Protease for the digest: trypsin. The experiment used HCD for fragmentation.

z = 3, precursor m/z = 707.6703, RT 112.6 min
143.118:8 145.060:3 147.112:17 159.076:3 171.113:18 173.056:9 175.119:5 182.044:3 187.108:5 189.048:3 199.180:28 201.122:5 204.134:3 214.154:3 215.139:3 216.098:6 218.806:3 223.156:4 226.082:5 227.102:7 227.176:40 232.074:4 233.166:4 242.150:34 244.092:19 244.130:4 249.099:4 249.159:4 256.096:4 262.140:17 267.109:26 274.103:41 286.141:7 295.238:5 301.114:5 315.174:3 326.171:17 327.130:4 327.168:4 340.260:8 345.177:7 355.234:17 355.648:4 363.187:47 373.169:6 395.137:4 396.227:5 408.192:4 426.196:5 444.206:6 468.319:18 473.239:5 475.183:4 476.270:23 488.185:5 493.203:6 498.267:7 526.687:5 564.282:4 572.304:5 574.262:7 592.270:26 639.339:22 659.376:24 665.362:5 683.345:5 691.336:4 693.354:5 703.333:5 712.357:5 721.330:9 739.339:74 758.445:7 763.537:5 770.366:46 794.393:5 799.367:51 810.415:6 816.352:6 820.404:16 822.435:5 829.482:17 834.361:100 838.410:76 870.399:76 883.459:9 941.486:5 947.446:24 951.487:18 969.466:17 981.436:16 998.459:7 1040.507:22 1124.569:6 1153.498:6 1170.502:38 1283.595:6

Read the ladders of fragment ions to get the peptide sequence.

Charge 3+ and m/z 707.6703 put the neutral mass of the precursor at 2119.989 Da.

y series, read from the C-terminus, starting from water plus a proton (19.018):
y1 147.112: +128.094 = K
y2 262.140: +115.028 = D
y3 363.187: +101.047 = T
y4 476.270: +113.083 = L/I
y5 639.339: +163.069 = Y
y6 799.367: +160.028 = C(+57.02)
y7 870.399: +71.032 = A
y8 998.459: +128.060 = Q
y10 1170.502: +172.043 = a gap that fits D + G (order open)
y11 1283.595: +113.093 = L/I
How far from the last y ion to MH+? 837.40 = an unresolved gap

b-ion series, N-terminus onward, starting at 1.007 (a proton):
b2 267.109: +266.102 = a gap that fits E + H (order open)
b4 493.203: +226.094 = a gap that fits E + P (order open)
b5 592.270: +99.067 = V
b6 739.339: +147.069 = F
b7 838.410: +99.071 = V
b8 951.487: +113.077 = L/I

Combined: (266.102 Da)(226.094 Da)VFVL(172.043 Da)QAC[Carbamidomethyl]YLTDK. These steps give only the mass of each gap. L = Leu or Ile.

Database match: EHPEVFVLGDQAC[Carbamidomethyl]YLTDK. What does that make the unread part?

EH weighs 266.102, for the gap of 266.102.
PE weighs 226.095, for the gap of 226.094.
GD weighs 172.048, for the gap of 172.043.
The peptide's calculated mass is 2119.988 Da.

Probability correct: 0.99
Assigned peaks: b7 at 838.410, y7 at 870.399, b6 at 739.339, y6 at 799.367, y3 at 363.187, y10 at 1170.502, b2 at 267.109, b5 at 592.270, y4 at 476.270, y5 at 639.339, DQ internal at 244.092, LG internal at 171.113, b8 at 951.487, y2 at 262.140, PEV internal at 326.171, y1 at 147.112, b7-H2O at 820.404, y8-NH3 at 981.436, GD internal at 173.056, b6-H2O at 721.330, LG-CO internal at 143.118, y3-H2O at 345.177, LGD internal at 286.141, b5-H2O at 574.262, PE internal at 227.102, y8 at 998.459, y11 at 1283.595, y10-NH3 at 1153.498, a7 at 810.415, b4 at 493.203, DQ-CO internal at 216.098, PEVF internal at 473.239, PEVFV internal at 572.304, GDQ internal at 301.114, b2-H2O at 249.099, AC[Carbamidomethyl] internal at 232.074, AC[Carbamidomethyl]Y internal at 395.137, y2-H2O at 244.130, LT internal at 215.139, GD-CO internal at 145.060
Probable second peptide in the scan: TGDVAVADADGFFK [z=2] - b2 at 159.076, b3 at 274.103, b4 at 373.169, b5 at 444.206, y4 at 498.267, y9 at 969.466, y10 at 1040.507